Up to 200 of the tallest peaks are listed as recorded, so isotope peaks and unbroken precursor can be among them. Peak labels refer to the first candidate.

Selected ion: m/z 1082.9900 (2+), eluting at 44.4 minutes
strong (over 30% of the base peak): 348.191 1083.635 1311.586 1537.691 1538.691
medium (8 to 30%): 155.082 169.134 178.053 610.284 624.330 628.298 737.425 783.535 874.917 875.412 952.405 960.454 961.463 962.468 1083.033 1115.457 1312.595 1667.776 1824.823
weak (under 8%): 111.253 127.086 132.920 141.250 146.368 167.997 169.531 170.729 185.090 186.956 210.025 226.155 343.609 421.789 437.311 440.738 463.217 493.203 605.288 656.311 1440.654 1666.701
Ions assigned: 348.191 = y2 +YR(+10.01), 463.217 = y3 +D, 605.288 = y5 +AA, 952.405 = y8 +SME, 1115.457 = y9 +Y, 1311.586 = y11 +PV, 656.311 = y11^2, 1440.654 = y12 +E, 1537.691 = y13 +P, 1666.701 = y14 +E, 1824.823 = y16 +GT, 155.082 = b2 +GP, 628.298 = b7, 610.284 = b7-H2O, 127.086 = a2, 226.155 = a3, 1312.595 = y11 M+1, 1538.691 = y13 M+1
Plausible peptides:
1. GPVSGTEPEPVYSMEAADYR(+10.01), probability 99%
Modified residues: a heavy SILAC label on R20 | Formula: C87[13C]6H139N19[15N]4O34S | Precursor mass error: -0.2 ppm | Intensity explained: 54% | Cleavages seen: 11 of 19 | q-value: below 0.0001 | Organism: Homo sapiens | Measured neutral mass: 2163.965 Da | Order not fixed by the main ion series: G1-P2, V3-S4, G5-T6, P10-V11, S13-E15, Y19-R20

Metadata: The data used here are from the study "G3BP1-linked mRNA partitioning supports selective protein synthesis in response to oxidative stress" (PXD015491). Taxonomy: Homo sapiens. Experimental condition: strain: PC-3; material: cells; extract: streptavidin pull-down of APEX-biotinylated proteins; silac mix: light empty-vector APEX control and heavy APEX-G3BP1. Peptides were produced with trypsin as the protease. Instrument = Orbitrap Fusion Lumos; fragmentation = HCD.